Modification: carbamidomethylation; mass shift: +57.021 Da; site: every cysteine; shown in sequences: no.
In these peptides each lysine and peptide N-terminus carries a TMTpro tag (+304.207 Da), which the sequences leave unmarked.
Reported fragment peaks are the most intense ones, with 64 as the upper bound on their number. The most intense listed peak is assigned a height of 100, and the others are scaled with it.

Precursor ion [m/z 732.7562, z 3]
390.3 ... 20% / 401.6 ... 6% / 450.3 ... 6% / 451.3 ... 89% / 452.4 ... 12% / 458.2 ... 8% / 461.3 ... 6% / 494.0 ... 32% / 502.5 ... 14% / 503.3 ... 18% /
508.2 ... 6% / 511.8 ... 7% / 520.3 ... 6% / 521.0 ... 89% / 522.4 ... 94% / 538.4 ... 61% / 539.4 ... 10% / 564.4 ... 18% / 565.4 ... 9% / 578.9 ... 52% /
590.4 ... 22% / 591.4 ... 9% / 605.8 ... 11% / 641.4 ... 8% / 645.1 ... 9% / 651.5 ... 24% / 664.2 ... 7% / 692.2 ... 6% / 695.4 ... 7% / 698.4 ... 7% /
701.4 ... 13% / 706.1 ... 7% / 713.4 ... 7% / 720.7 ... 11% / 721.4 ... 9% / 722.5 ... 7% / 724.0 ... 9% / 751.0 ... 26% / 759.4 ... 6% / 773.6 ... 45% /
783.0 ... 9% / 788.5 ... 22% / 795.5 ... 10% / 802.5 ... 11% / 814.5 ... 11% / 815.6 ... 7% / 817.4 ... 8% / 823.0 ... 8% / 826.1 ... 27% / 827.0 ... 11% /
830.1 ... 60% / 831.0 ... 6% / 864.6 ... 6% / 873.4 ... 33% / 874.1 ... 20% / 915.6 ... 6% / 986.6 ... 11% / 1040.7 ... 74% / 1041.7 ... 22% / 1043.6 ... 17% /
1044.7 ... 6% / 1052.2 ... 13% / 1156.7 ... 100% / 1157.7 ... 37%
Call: GVPEDLAGLPEYLSK, confident
Chemical formula: C88[13C]14H164N18[15N]4O30
Precursor error: +6.0 ppm
Bonds covered: 10 of 14
Protein match: Transient receptor potential cation channel subfamily V member 2 (TRPV2, Q9Y5S1)
Organism: Homo sapiens
Precursor neutral mass: 2195.247 Da
Residues the ladder does not order: G1-V2, P3-D5, P10-E11
Fragment assignments: 451.3 y1, 538.4 y2, 651.5 y3, 814.5 y4, 1040.7 y6, 521.0 y6²⁺, 605.8 y8²⁺, 641.4 y9²⁺, 461.3 b2, 802.5 b5, 915.6 b6, 986.6 b7, 494.0 b7²⁺, 1043.6 b8, 522.4 b8²⁺, 1156.7 b9, 578.9 b9²⁺, 692.2 b11²⁺, 773.6 b12²⁺, 830.1 b13²⁺, 873.4 b14²⁺, 864.6 b14-H2O²⁺, 452.4 y1 iso1, 539.4 y2 iso1, 815.6 y4 iso1, 1041.7 y6 iso1, 1044.7 b8 iso1, 1157.7 b9 iso1

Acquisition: Sample: Homo sapiens. The sample: strain: Ramos; material: cells. Proteins were cut into peptides with trypsin. The technique used to fragment the peptides was CID. Fragment masses are of low resolution, good to about 0.5 m/z.